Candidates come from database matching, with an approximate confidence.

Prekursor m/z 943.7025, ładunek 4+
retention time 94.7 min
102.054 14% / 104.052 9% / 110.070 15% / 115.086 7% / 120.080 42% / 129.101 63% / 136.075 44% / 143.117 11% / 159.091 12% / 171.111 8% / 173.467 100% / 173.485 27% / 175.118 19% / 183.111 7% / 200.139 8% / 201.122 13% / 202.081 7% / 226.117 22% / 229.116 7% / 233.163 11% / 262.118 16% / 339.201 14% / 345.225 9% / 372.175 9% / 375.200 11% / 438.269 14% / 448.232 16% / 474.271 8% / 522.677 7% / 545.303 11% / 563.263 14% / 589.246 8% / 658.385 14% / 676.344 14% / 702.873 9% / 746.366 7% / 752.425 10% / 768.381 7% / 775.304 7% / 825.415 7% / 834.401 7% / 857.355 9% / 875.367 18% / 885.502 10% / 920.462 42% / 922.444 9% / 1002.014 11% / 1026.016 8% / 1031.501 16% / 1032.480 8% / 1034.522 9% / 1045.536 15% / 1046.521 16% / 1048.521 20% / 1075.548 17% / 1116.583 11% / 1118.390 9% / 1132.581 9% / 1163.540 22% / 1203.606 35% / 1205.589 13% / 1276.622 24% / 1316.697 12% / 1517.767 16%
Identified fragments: 175.118: y1 +R, 448.232: y3 +C[+57.0215]I, 563.263: y4 +D, 676.344: y5 +I, 920.462: y7 +PF, 1048.521: y8 +Q, 1163.540: y9 +D, 1276.622: y10 +L, 702.873: y11++ +K, 1002.014: y16++, 1075.548: y17++ +F, 589.246: b5, 775.304: b7 +AD, 1031.501: y8-NH3, 372.175: internal LEE, 375.200: internal LFN, 474.271: internal VLFN, 102.054: imm E, 120.080: imm F, 136.075: imm Y
Candidate: SKDEEADNDNYEVLFNLEELKLDQPFIDC[+57.0215]IR
Estimated confidence: good
Formula: C164H251N41O59S
Mass error: +5.0 ppm
Source protein: Prolyl endopeptidase-like (PREPL, Q4J6C6)
Protein positions: 132-162
Species: Homo sapiens
Observed mass: 3770.781 Da
Order taken from the database: S1-E5, A6-D7, N8-L14, N16-L20, P25-F26, C29-I30

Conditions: Species: Homo sapiens. Experimental condition: material: brain, cerebellar vermis; hemisphere: left; extract: TiO2 phosphopeptide enrichment. The sample was digested using trypsin. Instrument: Orbitrap Fusion, HCD.